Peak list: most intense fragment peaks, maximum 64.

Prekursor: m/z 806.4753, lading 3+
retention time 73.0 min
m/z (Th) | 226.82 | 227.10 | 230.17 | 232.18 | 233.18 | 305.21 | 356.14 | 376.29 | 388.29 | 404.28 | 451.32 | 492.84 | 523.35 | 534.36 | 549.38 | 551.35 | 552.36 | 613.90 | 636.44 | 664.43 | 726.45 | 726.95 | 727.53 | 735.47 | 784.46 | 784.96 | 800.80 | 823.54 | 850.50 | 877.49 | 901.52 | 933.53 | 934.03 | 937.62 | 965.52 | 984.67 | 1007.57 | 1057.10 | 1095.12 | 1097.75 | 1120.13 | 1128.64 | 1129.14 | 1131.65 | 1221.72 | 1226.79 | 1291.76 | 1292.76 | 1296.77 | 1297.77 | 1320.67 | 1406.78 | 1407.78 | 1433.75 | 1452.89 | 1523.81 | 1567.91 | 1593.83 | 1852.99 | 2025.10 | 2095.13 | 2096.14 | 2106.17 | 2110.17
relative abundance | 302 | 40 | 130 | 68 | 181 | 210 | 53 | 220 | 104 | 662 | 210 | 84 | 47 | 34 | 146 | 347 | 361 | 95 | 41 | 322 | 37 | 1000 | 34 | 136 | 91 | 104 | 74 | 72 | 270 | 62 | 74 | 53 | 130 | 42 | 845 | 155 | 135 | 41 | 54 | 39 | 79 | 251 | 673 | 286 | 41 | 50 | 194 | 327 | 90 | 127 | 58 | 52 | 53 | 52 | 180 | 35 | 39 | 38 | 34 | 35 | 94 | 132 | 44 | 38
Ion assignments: 726.95 y7 2+; 965.52 b6; 404.28 b1; 552.36 y2; 551.35 b2; 664.43 b3; 850.50 b5; 376.29 a1; 451.32 y1; 305.21 tag ion; 1452.89 y7; 984.67 y3; 549.38 y4 2+; 735.47 b4; 1007.57 y12 2+; 934.03 y11 2+; 784.96 y8 2+ 13C; 613.90 y5 2+; 784.46 y8 2+; 492.84 y3 2+; 800.80 precursor-NH3 3+; 901.52 int. PEEIK(+304.21); 877.49 y10 2+; 1320.67 b9; 356.14 int. PEE; 933.53 b11 2+; 1433.75 b10; 1226.79 y5; 523.35 a2; 636.44 a3; 227.10 int. PE; 1567.91 y8; 1097.75 y4; 534.36 y2-H2O
Candidates, best first:
- (+304.21)-VFLADDPEEIK(+304.21)TK(+304.21) (confidence 99%)
Modifications: a TMTpro tag on the N-terminus, a TMTpro tag on K11 and a TMTpro tag on K13
Precursor mass error: +0.2 ppm
Intensity explained: 64%
Cleavages seen: 11 of 12
Taxon: Bdellovibrio bacteriovorus

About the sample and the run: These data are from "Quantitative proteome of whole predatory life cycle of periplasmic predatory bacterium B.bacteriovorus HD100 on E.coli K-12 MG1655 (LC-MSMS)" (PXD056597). Sample from Bdellovibrio bacteriovorus HD100. Sample details: strain: HD100 and K-12 MG1655; material: cell pellet; genotype: wild type; medium: Ca/HEPES buffer. The proteins had been digested by trypsin. Data acquired on Orbitrap Fusion Lumos.